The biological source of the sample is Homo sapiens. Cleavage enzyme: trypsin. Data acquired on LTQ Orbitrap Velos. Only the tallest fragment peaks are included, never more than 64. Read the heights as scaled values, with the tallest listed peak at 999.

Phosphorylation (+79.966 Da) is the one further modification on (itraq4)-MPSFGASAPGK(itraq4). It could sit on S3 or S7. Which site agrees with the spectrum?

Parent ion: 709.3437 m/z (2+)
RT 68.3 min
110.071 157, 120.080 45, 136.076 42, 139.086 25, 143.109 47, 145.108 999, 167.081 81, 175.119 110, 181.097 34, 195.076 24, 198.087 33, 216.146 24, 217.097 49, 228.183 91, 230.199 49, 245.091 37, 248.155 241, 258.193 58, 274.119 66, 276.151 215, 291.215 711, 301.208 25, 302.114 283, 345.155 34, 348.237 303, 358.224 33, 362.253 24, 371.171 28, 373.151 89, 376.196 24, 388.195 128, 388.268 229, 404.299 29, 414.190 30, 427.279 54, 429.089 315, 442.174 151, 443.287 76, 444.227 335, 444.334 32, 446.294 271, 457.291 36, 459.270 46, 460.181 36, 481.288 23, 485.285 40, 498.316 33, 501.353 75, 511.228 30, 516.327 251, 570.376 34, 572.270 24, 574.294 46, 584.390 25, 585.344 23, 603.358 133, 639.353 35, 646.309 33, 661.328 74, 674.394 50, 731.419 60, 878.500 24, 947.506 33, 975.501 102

y5 at 603.358, y6 at 674.394 and y7 at 731.419 will fit S3 but will not fit S7. The modified residue is S3: (itraq4)-MPS(ph)FGASAPGK(itraq4).

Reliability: 0.99
Matched peaks: {"y1": 291.215, "y2": 348.237, "y4": 516.327, "y5": 603.358, "y6": 674.394, "y7": 731.419, "b1": 276.151, "y3-H2O": 427.279, "y4-H2O": 498.316, "y5-H2O": 585.344, "y9-H3PO4": 947.506, "b5-H3PO4": 646.309, "a1": 248.155, "imm F": 120.080, "cleaved tag": 145.108}